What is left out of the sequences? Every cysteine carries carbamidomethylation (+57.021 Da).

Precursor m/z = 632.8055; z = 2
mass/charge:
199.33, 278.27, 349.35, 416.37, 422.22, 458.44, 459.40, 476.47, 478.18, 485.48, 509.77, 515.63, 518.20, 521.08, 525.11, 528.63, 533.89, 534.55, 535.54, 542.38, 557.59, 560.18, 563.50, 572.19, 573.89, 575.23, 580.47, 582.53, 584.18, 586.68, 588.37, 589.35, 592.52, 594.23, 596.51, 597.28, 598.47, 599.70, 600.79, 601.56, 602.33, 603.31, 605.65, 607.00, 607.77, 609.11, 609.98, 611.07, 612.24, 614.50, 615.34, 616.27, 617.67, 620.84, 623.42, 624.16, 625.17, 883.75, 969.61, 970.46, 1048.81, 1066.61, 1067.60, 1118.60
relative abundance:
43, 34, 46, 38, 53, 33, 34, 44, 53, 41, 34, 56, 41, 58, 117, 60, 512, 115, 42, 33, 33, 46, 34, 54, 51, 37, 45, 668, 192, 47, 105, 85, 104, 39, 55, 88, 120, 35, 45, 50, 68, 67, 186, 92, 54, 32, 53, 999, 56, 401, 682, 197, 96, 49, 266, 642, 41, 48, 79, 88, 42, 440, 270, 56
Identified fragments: {"b_2": 199.33, "b_3-H2O": 278.27, "y_3": 349.35, "y_4": 478.18, "y_8 2+": 485.48, "y_9-H2O 2+": 525.11, "y_9 2+": 533.89, "y_10 2+": 582.53, "parent-H2O 2+": 624.16, "y_8": 969.61, "y_9": 1066.61, "y_9 isotope": 1067.60, "b_10": 1118.60}
Likeliest peptide: TPPSFKEESDK, 98%
PTMs: none | Elemental formula: C55H85N13O21 | Intensity explained: 36% | Bonds covered: 6 of 10 | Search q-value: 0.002 | From protein: Probable helicase senataxin (Setx, A2AKX3) | Position in protein: 614-624 | Observed mass: 1263.596 Da | Order not shown by the fragments: S4-E7, S9-D10

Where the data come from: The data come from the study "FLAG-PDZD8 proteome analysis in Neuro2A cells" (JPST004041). Organism(s): Mus musculus. Sample conditions: strain: Neuro2A; material: cells; extract: anti-FLAG immunoprecipitate, SDS-PAGE. Digestion of the proteins employed trypsin. The experiment used LTQ Orbitrap as its mass spectrometer. Fragment tolerance: 0.5 m/z.